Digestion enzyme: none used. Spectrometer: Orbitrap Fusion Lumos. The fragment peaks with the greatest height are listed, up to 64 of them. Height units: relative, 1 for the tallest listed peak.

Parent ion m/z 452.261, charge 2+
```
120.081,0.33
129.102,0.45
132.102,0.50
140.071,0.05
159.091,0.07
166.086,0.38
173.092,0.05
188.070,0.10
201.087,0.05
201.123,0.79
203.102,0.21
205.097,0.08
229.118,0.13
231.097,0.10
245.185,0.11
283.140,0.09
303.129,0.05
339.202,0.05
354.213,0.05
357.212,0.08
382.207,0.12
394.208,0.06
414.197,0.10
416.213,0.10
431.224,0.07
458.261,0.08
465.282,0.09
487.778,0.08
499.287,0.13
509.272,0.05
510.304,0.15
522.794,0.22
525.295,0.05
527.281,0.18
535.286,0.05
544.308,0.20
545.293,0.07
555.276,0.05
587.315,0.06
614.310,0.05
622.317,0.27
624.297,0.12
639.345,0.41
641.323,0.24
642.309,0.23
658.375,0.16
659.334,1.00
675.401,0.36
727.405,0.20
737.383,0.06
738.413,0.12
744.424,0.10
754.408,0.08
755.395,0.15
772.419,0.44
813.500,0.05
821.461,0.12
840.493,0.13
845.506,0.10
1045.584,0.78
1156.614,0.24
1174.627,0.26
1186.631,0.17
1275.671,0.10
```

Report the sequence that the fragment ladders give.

The 2+ precursor ion, m/z 452.261, has neutral mass 902.507 Da.

y series, C-terminal end first, starting from the mass of water plus a proton (19.018):
y1 132.102: +113.084 = L/I
y2 245.185: +113.083 = L/I
y? 675.401: +430.216 = a gap, left open
Remaining mass between the last y ion and MH+: 228.11 = perhaps D + L/I, or E + V (order unknown)

b ladder as read from the N-terminus, with a proton (1.007) as the base:
b2 229.118: +228.111 = perhaps D + L/I, or E + V, or M + P (order unknown)
b3 357.212: +128.094 = K
b4 458.261: +101.049 = T
b5 545.293: +87.032 = S
b6 659.334: +114.041 = N
b7 772.419: +113.085 = L/I
Gap from the last b ion to MH+ - H2O: 113.09 = L/I

Reading, N- to C-terminus: <228.111>KTSNLL (unresolved stretches are given as masses). Each L may be isoleucine.

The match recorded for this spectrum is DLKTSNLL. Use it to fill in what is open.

The gap of 228.111 is DL, calculated 228.111.
Whole peptide: calculated 902.507 Da, measured 902.507.

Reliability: almost certain, 99%
Ion assignments: y1 (132.102) | y2 (245.185) | y6 (675.401) | b2 (229.118) | b3 (357.212) | b4 (458.261) | b5 (545.293) | b6 (659.334) | b7 (772.419) | y6-NH3 (658.375) | b3-H2O (339.202) | b5-H2O (527.281) | b6-H2O (641.323) | b6-NH3 (642.309) | b7-H2O (754.408) | b7-NH3 (755.395) | a2 (201.123) | a7 (744.424) | int. TSN (303.129) | int. TSNL (416.213) | int. KTSN (431.224)